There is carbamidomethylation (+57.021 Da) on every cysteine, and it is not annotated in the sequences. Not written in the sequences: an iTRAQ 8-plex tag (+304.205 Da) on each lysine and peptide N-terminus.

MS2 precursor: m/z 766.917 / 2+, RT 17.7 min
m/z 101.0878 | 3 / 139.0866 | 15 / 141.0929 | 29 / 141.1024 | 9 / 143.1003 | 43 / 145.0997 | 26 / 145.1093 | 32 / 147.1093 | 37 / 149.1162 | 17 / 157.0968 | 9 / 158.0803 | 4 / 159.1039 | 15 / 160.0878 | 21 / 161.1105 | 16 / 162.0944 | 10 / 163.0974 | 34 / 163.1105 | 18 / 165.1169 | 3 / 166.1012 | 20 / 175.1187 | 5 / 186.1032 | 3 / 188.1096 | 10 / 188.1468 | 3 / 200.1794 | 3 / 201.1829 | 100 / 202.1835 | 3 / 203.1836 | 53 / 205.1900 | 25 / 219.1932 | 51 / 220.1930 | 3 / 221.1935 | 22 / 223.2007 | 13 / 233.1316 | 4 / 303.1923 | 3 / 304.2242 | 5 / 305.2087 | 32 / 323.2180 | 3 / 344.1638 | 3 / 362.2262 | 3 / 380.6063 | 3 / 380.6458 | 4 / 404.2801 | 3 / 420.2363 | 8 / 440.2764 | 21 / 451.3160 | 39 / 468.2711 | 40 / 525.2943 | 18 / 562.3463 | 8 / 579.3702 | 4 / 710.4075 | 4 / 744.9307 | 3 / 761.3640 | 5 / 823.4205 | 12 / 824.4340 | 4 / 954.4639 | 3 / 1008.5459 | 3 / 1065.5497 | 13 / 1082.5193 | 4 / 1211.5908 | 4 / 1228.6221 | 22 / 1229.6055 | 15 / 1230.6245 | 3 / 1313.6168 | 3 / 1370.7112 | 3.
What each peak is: 451.3160 = y1; 579.3702 = y2; 710.4075 = y3; 1008.5459 = y6; 1065.5497 = y7; 468.2711 = b1; 525.2943 = b2; 823.4205 = b5; 954.4639 = b6; 1082.5193 = b7; 562.3463 = y2-NH3; 440.2764 = a1; 305.2087 = whole tag
Ranking:
1. YGPSNMQK	fairly high, 95%
Modifications: only the fixed ones | Elemental formula: C53[13C]14H109N17[15N]2O19S | Monoisotopic mass: 1531.8278 Da | Bond coverage: 5 of 7 | Source protein: Phycobiliprotein ApcE (apcE, B0JW16) | Neutral mass: 1531.819 Da

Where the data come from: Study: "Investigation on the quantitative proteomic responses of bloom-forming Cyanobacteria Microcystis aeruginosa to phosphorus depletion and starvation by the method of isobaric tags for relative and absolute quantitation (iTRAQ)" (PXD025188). The sample was prepared from Microcystis aeruginosa. Recorded for this sample: strain: FACHB-905; material: cells; medium: BG-11 with varied phosphorus; time: 7 days; mixed conditions: phosphorus 5.4 mg/L (2 replicates), 0.054 mg/L (3 replicates), 0 mg/L (3 replicates); fraction: SCX fraction 9. Protease: trypsin. Fragmentation: HCD; instrument: Q Exactive HF.